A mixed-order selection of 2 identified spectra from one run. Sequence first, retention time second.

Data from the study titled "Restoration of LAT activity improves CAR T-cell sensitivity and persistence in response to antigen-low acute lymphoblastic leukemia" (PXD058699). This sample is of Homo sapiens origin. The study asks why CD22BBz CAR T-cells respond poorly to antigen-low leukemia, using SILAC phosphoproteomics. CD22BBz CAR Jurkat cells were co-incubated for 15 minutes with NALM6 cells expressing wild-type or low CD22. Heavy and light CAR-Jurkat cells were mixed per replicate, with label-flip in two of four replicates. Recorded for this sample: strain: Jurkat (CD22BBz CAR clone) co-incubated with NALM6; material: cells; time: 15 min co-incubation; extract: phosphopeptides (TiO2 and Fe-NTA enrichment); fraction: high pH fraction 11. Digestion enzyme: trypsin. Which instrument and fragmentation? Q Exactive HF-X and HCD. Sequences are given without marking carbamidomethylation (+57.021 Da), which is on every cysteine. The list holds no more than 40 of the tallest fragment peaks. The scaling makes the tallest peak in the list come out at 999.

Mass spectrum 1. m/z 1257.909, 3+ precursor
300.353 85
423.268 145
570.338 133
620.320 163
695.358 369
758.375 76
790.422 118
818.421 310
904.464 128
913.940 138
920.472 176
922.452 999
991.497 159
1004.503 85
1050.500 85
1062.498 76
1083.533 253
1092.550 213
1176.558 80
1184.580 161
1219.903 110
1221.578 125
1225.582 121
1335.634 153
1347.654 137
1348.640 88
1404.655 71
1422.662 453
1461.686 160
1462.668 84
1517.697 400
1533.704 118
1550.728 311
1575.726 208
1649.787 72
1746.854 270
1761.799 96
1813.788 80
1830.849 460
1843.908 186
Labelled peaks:
423.27 → y3
570.34 → y4
790.42 → y6
904.46 → y7
991.50 → y8
1092.55 → y9
1221.58 → y10
1335.63 → y11
1422.66 → y12
1550.73 → y13
1649.79 → y14
1746.85 → y15
1843.91 → y16
922.45 → y16^2
695.36 → b6
920.47 → b8
1083.53 → b9
1184.58 → b10
1347.65 → b11
1461.69 → b12
1575.73 → b13
1761.80 → b14
1404.66 → y12-H2O
1533.70 → y13-NH3
913.94 → y16-NH3^2
1830.85 → b15-H3PO4
1062.50 → b18-H3PO4^2
Ranking:
1. R(+6)PYTGNPQYTYNNWS(ph)PPVQSNETSNGYFLER(+6) - 0.99
Recorded at 95.2 min

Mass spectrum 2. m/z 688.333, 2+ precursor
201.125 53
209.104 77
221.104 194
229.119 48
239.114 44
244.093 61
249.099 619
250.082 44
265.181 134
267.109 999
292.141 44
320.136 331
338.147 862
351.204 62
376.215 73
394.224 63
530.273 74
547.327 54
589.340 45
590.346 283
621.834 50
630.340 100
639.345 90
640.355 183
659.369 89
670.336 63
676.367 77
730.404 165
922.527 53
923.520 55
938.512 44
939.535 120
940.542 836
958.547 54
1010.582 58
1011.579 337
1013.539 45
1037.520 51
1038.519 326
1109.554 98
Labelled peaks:
265.18 → y2
394.22 → y3
590.35 → y5
1038.52 → y9
1109.55 → y10
267.11 → b2
338.15 → b3
376.22 → y3-H2O
659.37 → y6-H3PO4
730.40 → y7-H3PO4
940.54 → y9-H3PO4
1011.58 → y10-H3PO4
249.10 → b2-H2O
320.14 → b3-H2O
530.27 → b5-H2O
239.11 → a2
639.35 → precursor-H3PO4^2
201.13 → int VE-CO
209.10 → int HA
229.12 → int VE
244.09 → int EN
Ranking:
1. EHAPLAS(ph)PVENK(+4) - 0.99
Recorded at 39.0 min